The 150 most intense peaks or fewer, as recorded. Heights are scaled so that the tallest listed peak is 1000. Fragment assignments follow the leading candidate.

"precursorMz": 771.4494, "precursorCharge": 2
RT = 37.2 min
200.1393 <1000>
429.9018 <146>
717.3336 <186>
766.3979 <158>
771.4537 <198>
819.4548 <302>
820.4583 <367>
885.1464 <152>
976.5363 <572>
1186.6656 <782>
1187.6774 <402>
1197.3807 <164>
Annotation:
y6 766.3979
y8 +PL 976.5363
y10 +PL 1186.6656
a2 200.1393
precursor++ 771.4537
y10 M+1 1187.6774
Best candidate: NIKPLPLTFEEIK - probable
Formula: C73H120N16O20; Calculated mass: 1540.8865 Da; Cleavages seen: 3 of 12; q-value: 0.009; Observed mass: 1540.884 Da

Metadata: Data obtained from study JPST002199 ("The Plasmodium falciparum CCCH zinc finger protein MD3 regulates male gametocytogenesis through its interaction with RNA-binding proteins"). BioID proximity labelling in gametocytes, streptavidin enrichment of biotinylated proteins, then LC-MS/MS proteomics. Sample details: organism: Plasmodium falciparum. The digestion used trypsin. Fragmentation: HCD.